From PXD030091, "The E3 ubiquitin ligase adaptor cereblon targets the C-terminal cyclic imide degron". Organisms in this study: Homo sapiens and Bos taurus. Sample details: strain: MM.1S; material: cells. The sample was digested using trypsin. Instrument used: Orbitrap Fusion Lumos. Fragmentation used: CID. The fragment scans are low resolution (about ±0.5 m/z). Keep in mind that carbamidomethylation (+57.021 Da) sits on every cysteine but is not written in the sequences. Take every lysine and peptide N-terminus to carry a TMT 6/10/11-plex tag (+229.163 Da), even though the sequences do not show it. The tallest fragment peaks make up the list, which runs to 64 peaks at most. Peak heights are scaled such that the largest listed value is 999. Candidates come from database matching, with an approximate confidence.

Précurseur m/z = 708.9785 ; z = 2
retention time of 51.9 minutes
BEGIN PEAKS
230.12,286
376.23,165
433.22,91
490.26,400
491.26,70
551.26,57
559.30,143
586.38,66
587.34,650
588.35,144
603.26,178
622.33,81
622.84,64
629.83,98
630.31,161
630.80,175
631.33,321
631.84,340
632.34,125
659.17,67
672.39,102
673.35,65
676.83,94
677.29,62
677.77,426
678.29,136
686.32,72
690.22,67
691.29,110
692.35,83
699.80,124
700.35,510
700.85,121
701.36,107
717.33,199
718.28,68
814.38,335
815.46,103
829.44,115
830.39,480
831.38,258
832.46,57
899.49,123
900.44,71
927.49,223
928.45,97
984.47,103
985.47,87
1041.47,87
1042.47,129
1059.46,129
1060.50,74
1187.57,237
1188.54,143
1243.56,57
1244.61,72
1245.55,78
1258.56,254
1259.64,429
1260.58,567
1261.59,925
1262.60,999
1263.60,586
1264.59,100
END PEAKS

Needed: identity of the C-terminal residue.
K = lysine.

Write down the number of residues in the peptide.
Number of residues: 7.

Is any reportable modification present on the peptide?
No, none.

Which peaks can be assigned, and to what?
376.23 → y1
433.22 → y2
490.26 → y3
603.26 → y4
717.33 → y5
830.39 → y6
587.34 → b1
814.38 → b3
927.49 → b4
984.47 → b5
1041.47 → b6
586.38 → y4-NH3
559.30 → a1
672.39 → a2
899.49 → a4
699.80 → precursor-H2O++
491.26 → y3 iso1
588.35 → b1 iso1
718.28 → y5 iso1
815.46 → b3 iso1
831.38 → y6 iso1
928.45 → b4 iso1

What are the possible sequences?
KLNIGGK
Certainty: secure, 99%
Could also be: nothing close

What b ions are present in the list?
b1, b3, b4, b5 and b6.

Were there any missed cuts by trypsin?
The sequence shows 1: after K1.

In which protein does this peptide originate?
Ras-related protein Rab-21 (RAB21, Q9UL25, Homo sapiens), residues 60 to 66 (other genes whose proteins hold it: 2).